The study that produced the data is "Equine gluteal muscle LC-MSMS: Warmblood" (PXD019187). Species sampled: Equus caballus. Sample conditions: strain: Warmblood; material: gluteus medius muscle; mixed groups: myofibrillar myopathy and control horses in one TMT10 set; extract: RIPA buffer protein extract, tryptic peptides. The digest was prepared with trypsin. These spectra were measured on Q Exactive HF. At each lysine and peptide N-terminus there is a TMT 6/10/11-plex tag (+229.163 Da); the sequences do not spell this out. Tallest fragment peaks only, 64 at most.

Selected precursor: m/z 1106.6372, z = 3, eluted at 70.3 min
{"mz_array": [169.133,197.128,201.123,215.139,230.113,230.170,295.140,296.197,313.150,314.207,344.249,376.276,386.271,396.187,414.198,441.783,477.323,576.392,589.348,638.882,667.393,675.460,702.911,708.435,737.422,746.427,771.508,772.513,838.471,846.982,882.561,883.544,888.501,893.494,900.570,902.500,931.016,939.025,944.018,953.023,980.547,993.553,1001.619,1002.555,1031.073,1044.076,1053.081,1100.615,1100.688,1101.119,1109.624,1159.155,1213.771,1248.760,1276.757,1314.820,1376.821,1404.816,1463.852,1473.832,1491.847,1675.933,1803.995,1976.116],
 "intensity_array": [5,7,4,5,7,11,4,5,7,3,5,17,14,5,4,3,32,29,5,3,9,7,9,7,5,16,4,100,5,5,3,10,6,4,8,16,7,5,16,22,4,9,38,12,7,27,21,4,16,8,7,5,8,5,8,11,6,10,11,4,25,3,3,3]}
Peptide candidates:
* RPGPAPGLTTVGASPSQTVTLVTQPVVTK - 99%
Modifications: only the fixed ones
Elemental formula: C142[13C]8H255N37[15N]2O44
Error: -6.8 ppm
Explained intensity: 93%
Backbone bonds with an ion: 20 of 28
Protein: Dystrophin (DMD, A0A9L0RJK9)
Protein positions: 2559-2587
Species: Equus caballus
Stretches of unproven order: P2-A5, P6-T10, P15-S16
Marked peaks: y5 at 772.513; y7 at 1001.619; y2 at 477.323; y3 at 576.392; b20-H2O++ at 1044.076; b14 at 1491.847; b18++ at 953.023; b20++ at 1053.081; y1 at 376.276; b17++ at 902.500; b18-H2O++ at 944.018; y8 at 1100.688; b14++ at 746.427; b1 at 386.271; b19++ at 1002.555; a14 at 1463.852; y10 at 1314.820; whole tag at 230.170; b13 at 1404.816; y6-NH3 at 883.544; b12++ at 667.393; b19-H2O++ at 993.553; b13++ at 702.911; y6 at 900.570; b11 at 1276.757; y9 at 1213.771; b21-NH3++ at 1101.119; y4 at 675.460; b21++ at 1109.624; b5 at 708.435; internal-PV at 197.128; internal-QT at 230.113; internal-PSQ at 313.150; a13 at 1376.821; b16++ at 838.471; b22++ at 1159.155; b10++ at 589.348; internal-PVV at 296.197; b14-H2O++ at 737.422; internal-PV-CO at 169.133; internal-LT at 215.139; a11 at 1248.760; b17-H2O++ at 893.494; b21-H2O++ at 1100.615; internal-PSQ-H2O at 295.140; internal-TV at 201.123; b14-H2O at 1473.832; internal-PSQT at 414.198; b11++ at 638.882; b17 at 1803.995; y6-H2O at 882.561; b16 at 1675.933; y6-H2O++ at 441.783; internal-VTL at 314.207